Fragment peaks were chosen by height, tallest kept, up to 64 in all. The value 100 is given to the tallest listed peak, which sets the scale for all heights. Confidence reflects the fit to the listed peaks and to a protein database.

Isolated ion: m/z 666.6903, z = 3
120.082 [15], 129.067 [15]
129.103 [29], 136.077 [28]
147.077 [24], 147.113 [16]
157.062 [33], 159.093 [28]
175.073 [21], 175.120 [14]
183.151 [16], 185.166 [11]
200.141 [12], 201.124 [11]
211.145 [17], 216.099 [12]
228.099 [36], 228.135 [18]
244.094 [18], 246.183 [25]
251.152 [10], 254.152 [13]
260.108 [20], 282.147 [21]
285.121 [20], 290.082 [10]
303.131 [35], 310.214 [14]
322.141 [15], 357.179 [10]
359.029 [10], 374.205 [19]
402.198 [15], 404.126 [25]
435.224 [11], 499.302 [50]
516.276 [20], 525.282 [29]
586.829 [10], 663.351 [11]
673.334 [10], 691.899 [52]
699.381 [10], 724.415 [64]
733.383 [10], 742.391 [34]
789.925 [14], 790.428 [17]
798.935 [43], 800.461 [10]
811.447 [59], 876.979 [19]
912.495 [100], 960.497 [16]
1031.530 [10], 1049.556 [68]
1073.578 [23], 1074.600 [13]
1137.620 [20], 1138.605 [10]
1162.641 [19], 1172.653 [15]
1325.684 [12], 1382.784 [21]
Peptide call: SSAGVLSAYLHTSPQPGLGR
Match confidence: high, 99%
Not ruled out: nothing close
Calculated monoisotopic mass: 1997.0330 Da
Organism: Arabidopsis thaliana
Observed mass: 1997.049 Da
Order not fixed by the main ion series: S7-A8, P14-Q15, P16-G19
Peak identities: 912.495: y9, 1049.556: y10, 724.415: y7, 811.447: y8, 499.302: y5, 798.935: y15^2, 228.099: b3-H2O, 303.131: b4, 742.391: y14^2, 157.062: b2-H2O, 525.282: y10^2, 136.077: imm(Y), 147.077: a2, 175.073: b2, 516.276: y10-H2O^2, 285.121: b4-H2O, 876.979: y17^2, 1162.641: y11, 374.205: a5, 228.135: int AGV, 790.428: y15-H2O^2 iso1, 322.141: int SAY, 402.198: b5, 129.067: int AG, 789.925: y15-H2O^2, 175.120: y1, 216.099: int SAG, 663.351: y12^2, 435.224: int LSAY, 201.124: int LS, 733.383: y14-H2O^2, 251.152: int LH

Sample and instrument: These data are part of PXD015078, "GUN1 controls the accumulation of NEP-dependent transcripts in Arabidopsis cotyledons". The sample was sourced from Arabidopsis thaliana. Recorded for this sample: strain: Col-0; genotype: wild type; material: seedlings (cotyledons); treatment: lincomycin; time: 6 days after sowing; extract: soluble protein fraction. Protein digestion was performed with trypsin. Instrument of acquisition: Q Exactive.